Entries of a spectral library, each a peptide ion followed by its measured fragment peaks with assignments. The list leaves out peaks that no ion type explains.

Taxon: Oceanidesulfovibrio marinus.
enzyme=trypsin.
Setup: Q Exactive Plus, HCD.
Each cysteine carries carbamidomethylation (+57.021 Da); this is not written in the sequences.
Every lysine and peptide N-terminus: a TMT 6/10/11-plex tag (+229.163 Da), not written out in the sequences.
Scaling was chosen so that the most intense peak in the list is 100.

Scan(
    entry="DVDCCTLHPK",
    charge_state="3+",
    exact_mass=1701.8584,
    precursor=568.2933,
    peak_mz=np.array([473.328,110.071,230.170,376.275,559.291,1093.485,980.394,305.697,610.386,133.043,237.168,719.319,962.396,615.775,879.355,1075.475,345.198,952.406,317.203]),
    height=np.array([100,75,25,18,14,13,11,9,8,6,4,4,4,3,3,3,2,2,2]),
    assignment=["y2","immonium H","whole tag","y1","b3","b7","b6","y3++","y3","immonium C(cam)","y2++","b4","b6-H2O","b8++","b5","b7-H2O","b1","a6","a1"]
)
ID confidence: high

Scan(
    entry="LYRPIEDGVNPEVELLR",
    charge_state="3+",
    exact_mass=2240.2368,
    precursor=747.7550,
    peak_mz=np.array([558.815,1125.625,175.119,693.882,855.491,230.170,806.929,920.984,742.081,629.396,401.286,428.248,645.390,501.302,636.861,331.713,969.534,741.751,587.324,343.253,977.527,288.202,506.317,271.176,530.329,1240.656,158.092,102.055,136.075,1386.755]),
    height=np.array([100,34,33,25,17,16,16,15,13,12,11,9,8,8,7,7,7,6,5,5,4,4,4,4,4,4,4,3,3,3]),
    assignment=["b7++","y10","y1","b10++","y7","whole tag","b12++","b14++","precursor-NH3+++","y5","y3","y7++","b3-NH3","b6++","b9++","b3++","y8","precursor-H2O+++","b8++","b1","b15++","y2","b2","y2-NH3","y4","y11","y1-NH3","immonium E","immonium Y","b10"]
)
ID confidence: high

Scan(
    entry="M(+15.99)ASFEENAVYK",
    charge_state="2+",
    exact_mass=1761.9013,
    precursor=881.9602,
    peak_mz=np.array([849.958,230.170,539.338,376.275,873.451,377.205,872.954,384.243,1061.507,1160.570,638.404,823.485,952.528,1228.639,448.242,747.386,709.445,876.430,1324.641,471.275,1323.645,811.387,535.273,1315.669]),
    height=np.array([100,14,9,8,7,3,3,2,2,2,2,2,2,2,2,2,1,1,1,1,1,1,1,1]),
    assignment=["precursor-CH4SO++","whole tag","y2","y1","precursor-NH3++","b1","precursor-H2O++","b2-CH4SO","b8-CH4SO","b9-CH4SO","y3","y5","y6","y8","b2","b5-CH4SO","y4","b6-CH4SO","b10-CH4SO iso1","b3-CH4SO","b10-CH4SO","b5","b3","y9"]
)
ID confidence: high

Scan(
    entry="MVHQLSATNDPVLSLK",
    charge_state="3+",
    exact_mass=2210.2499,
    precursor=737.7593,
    peak_mz=np.array([110.071,576.391,689.475,376.275,663.837,363.201,885.596,230.170,419.743,489.359,169.133,597.339,454.254,655.326,463.259,197.128,540.297,489.773,725.395,838.479,712.364,654.831,443.302,788.543,1326.665,460.278,498.777,101.071,1000.625,606.323,761.897,753.387,925.510,549.300,331.124,1114.667,310.212,213.087,312.154,1211.643,299.172,230.077,703.850,1215.717]),
    height=np.array([100,79,64,63,55,52,51,37,28,27,27,25,25,22,21,21,18,17,15,14,14,14,12,12,11,10,9,9,8,7,7,6,6,6,6,6,5,5,5,4,4,4,4,4]),
    assignment=["immonium H","y3","y4","y1","b10++","b4++","y6","whole tag","b5++","y2","PV-CO internal","b3","b6-H2O++","b10-NH3++","b6++","PV internal","b8-H2O++","b7-H2O++","b4","b5","b11++","b10-H2O++","y6++","y5","b10","b2","b7++","immonium Q","y7","b9++","b12++","b12-NH3++","b6","b8++","TND internal","y8","PVL internal","DP internal","DPV internal","b9","b3++","ND internal","b11-NH3++","y9"]
)
ID confidence: high

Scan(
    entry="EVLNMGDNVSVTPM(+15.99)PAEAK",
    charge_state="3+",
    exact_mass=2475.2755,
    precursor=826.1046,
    peak_mz=np.array([744.444,245.095,924.535,988.528,494.770,685.407,372.726,447.312,1102.539,376.275,571.365,576.355,816.448,230.170,288.155,545.294,458.280,181.097,1201.608,104.053,187.107,647.391,1288.639,1025.583,169.097,1488.755,1270.630,1089.580,446.243,462.771,287.098,201.123,359.212,873.469,418.139,437.238,1387.705,159.113,513.296,804.764,298.139,199.107,1369.695,1275.689,891.479,798.441,217.100,270.144,141.102,230.077,171.113,1085.517,414.244,1173.614,304.095,1470.740]),
    height=np.array([100,58,43,40,38,34,31,29,24,23,22,17,17,16,14,13,12,12,12,9,9,8,8,8,8,8,8,7,7,7,7,7,6,6,6,5,5,4,4,4,4,4,4,4,4,4,4,4,4,3,3,3,3,3,3,3]),
    assignment=["y5","PM(+15.99) internal","y7-CH4SO","y7","y7++","b4","y5++","y2","b8","y1","b3","y3","b5","whole tag","SVT internal","y8++","b2","TP-H2O internal","b9","immonium M","VS internal","y4","b10","y8-CH4SO","PA internal","b12","b10-H2O","y8","y6++","y7-CH4SO++","GDN internal","VT internal","b1","b6","NMGD internal","y6-H2O++","b11","VS-CO internal","y8-CH4SO++","precursor-CH4SO+++","PAE internal","TP internal","b11-H2O","y10","y6","b5-H2O","PM(+15.99)-CO internal","SVT-H2O internal","PA-CO internal","DN internal","TP-CO internal","b8-NH3","y6-CH4SO++","a9","MGD internal","b12-H2O"]
)
ID confidence: fairly high